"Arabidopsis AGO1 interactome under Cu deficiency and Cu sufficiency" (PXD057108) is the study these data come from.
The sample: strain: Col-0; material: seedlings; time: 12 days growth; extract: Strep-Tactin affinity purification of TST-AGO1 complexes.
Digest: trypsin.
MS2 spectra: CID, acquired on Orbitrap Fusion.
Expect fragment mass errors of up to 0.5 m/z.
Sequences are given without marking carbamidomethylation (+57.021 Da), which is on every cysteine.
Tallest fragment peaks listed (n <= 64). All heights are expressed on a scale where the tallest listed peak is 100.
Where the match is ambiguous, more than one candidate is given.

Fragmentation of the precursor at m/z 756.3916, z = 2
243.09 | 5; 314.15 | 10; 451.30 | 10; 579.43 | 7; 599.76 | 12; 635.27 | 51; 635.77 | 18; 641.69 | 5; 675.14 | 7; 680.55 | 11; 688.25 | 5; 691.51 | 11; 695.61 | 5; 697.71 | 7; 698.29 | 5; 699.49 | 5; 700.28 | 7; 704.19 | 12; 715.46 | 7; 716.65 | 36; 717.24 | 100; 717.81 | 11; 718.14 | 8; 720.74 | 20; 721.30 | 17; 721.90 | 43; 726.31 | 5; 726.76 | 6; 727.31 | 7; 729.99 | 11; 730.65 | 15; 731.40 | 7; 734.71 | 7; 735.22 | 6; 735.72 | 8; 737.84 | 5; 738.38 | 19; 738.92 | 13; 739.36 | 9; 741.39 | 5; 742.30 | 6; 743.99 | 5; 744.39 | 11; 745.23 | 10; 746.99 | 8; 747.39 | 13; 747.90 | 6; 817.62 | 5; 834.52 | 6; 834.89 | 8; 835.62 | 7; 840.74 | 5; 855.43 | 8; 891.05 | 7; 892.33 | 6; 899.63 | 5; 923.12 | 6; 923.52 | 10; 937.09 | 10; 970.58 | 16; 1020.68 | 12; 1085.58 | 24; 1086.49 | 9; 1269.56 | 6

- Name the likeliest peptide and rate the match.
  LEAIDDEFKLYR, 0.99

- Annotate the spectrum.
  b2 at 243.09, b3 at 314.15, y3 at 451.30, y4 at 579.43, y9^2 at 599.76, y10^2 at 635.27, y5 at 726.31, parent-H2O^2 at 747.39, y6 at 855.43, y7 at 970.58, y8 at 1085.58, y8 isotope at 1086.49, y10 at 1269.56

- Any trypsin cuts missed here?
  1 missed: after K9.

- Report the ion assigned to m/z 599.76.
  It is y9^2 at m/z 599.76: the last 9 residues (IDDEFKLYR), charge 2+.

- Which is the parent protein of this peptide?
  Succinate dehydrogenase [ubiquinone] iron-sulfur subunit 1, mitochondrial (SDH2-1, Q8LBZ7), residues 239 to 250; number of other genes with the same peptide: 3.

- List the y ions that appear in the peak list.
  y3, y4, y5, y6, y7, y8, y9 and y10.